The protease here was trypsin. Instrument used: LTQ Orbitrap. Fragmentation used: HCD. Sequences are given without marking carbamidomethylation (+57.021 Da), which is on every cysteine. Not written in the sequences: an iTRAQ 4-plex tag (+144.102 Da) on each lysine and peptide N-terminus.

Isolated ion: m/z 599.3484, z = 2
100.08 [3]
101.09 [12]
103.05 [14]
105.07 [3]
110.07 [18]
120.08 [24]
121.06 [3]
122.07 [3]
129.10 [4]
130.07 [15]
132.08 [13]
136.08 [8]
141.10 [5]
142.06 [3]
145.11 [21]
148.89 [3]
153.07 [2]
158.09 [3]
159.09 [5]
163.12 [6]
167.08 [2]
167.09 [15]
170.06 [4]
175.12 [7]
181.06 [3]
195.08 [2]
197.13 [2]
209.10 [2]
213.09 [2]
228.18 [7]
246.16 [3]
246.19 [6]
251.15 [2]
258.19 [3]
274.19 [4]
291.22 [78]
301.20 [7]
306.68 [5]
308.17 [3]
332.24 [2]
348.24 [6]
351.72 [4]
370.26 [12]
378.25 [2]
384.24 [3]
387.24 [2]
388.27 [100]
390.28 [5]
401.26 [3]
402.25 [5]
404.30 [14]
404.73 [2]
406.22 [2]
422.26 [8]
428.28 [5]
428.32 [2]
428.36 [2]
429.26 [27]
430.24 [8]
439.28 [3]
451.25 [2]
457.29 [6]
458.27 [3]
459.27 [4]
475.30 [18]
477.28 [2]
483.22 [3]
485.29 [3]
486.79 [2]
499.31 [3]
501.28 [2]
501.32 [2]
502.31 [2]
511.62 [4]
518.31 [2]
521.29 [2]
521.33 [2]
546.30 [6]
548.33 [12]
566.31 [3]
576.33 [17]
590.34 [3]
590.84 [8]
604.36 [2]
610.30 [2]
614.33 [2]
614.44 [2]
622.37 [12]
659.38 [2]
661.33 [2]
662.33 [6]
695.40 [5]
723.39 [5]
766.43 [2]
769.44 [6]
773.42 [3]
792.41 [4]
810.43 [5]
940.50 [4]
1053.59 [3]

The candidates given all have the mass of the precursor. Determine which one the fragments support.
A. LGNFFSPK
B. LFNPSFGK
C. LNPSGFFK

A fits best.

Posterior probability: 0.99
Explained peaks: 291.22 = y1 | 388.27 = y2 | 475.30 = y3 | 622.37 = y4 | 769.44 = y5 | 940.50 = y7 | 258.19 = b1 | 429.26 = b3 | 576.33 = b4 | 723.39 = b5 | 810.43 = b6 | 274.19 = y1-NH3 | 370.26 = y2-H2O | 457.29 = y3-H2O | 458.27 = y3-NH3 | 604.36 = y4-H2O | 792.41 = b6-H2O | 401.26 = a3 | 548.33 = a4 | 695.40 = a5 | 590.34 = prec-H2O^2+ | 590.84 = prec-NH3^2+ | 120.08 = immonium F | 145.11 = intact tag